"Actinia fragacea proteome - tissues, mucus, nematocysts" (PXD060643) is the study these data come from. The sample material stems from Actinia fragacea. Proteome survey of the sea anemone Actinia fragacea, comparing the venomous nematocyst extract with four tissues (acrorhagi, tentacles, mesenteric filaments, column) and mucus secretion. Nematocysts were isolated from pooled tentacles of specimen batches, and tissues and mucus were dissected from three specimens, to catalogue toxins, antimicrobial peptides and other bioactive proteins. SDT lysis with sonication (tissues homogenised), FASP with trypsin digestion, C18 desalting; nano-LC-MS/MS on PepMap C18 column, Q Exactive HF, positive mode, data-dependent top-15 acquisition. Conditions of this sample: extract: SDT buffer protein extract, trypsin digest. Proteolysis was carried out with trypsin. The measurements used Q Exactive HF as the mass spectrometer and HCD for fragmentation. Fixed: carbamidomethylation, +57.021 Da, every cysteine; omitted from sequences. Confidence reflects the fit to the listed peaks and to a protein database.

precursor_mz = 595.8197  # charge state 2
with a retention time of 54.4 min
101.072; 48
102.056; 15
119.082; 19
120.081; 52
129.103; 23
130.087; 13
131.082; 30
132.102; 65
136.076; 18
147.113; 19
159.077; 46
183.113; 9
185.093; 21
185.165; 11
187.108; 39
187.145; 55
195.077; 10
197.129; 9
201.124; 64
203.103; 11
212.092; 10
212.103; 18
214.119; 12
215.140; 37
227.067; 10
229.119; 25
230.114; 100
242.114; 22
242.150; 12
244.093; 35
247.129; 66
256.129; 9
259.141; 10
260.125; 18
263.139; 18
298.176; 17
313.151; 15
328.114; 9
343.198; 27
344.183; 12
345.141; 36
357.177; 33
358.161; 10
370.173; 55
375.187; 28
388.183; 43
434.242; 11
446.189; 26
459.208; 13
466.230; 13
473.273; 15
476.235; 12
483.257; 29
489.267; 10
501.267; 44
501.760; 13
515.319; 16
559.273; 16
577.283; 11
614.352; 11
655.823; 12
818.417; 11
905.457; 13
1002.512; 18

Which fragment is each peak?
y1 +I at 132.102; y2 +D at 247.129; y3 +Q at 375.187; y4 +T at 476.235; y5 +T at 577.283; b2 +SA at 159.077; b3 +T at 260.125; b4 +Q at 388.183; b5 +I at 501.267; b6 +L at 614.352; y2-H2O at 229.119; y3-H2O at 357.177; y3-NH3 at 358.161; y4-NH3 at 459.208; y5-H2O at 559.273; b3-H2O at 242.114; b4-H2O at 370.173; b5-H2O at 483.257; a2 at 131.082; a5 at 473.273; int TQI at 343.198; int TQD at 345.141; int TTQD at 446.189; immonium Q at 101.072

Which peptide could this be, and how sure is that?
SATQILTTQDI (near certain)

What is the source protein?
Aminopeptidase NAALADL1 (LOC116299362, A0A6P8I5P1, Actinia tenebrosa), residues 748 to 758.

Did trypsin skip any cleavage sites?
None were missed.